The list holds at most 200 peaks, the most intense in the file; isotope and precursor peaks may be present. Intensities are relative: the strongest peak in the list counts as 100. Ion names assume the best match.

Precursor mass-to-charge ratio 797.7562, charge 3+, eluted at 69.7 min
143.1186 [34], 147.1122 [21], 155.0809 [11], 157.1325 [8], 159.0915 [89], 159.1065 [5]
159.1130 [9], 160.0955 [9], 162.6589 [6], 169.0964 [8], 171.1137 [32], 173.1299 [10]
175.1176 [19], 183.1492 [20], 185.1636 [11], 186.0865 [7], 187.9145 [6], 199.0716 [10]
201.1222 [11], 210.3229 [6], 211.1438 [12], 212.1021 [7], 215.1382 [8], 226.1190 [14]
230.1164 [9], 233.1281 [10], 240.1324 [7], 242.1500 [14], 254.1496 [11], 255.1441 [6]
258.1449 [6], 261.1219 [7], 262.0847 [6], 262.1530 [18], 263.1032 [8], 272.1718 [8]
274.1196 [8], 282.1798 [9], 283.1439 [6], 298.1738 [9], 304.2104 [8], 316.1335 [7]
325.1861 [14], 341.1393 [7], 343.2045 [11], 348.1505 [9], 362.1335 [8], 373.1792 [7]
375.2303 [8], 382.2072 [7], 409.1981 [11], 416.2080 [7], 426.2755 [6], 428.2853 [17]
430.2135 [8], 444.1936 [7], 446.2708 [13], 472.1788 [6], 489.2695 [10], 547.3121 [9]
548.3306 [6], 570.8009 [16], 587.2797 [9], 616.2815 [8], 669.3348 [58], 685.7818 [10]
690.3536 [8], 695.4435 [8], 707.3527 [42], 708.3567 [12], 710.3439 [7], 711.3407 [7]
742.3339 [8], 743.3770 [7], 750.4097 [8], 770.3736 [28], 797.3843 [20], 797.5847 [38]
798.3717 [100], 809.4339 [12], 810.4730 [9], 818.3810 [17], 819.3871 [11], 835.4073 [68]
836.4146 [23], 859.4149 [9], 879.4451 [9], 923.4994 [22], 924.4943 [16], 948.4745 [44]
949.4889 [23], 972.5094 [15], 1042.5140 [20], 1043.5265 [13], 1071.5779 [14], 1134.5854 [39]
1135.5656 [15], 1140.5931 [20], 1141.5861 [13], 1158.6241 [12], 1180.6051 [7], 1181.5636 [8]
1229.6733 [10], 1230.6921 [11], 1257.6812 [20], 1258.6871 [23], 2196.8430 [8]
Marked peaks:
y1: 175.1176
y2: 262.1530
y3: 375.2303
y4: 446.2708
y5: 547.3121
y6: 707.3527
y7: 835.4073
y8: 948.4745
y9: 1134.5854
b2: 261.1219
b7: 859.4149
b7++: 430.2135
b8: 972.5094
b9: 1071.5779
b10: 1158.6241
b11: 1257.6812
y7-NH3: 818.3810
y7-H2O++: 409.1981
b6-H2O: 770.3736
b10-H2O: 1140.5931
b10-H2O++: 570.8009
a2: 233.1281
internal IS: 201.1222
internal LQ: 242.1500
internal C(+57.02)T: 262.0847
Imm-W: 159.0915
Imm-W isotope: 160.0955
y6 isotope: 708.3567
y7-NH3 isotope: 819.3871
y7 isotope: 836.4146
b11 isotope: 1258.6871
What it could be: {"YPELREALVSVWLQC(+57.02)TAISR": "99%"}
Calculated mass: 2390.2417 Da; Explained intensity: 40%; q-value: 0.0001; Order not shown by the fragments: Y1-P2, E3-A7

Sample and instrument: The sample under study is from Homo sapiens. Sample details: material: seminal plasma; clinical group: healthy normozoospermic fertile. Peptides were generated by digestion with trypsin. Instrument for these spectra: Q Exactive HF.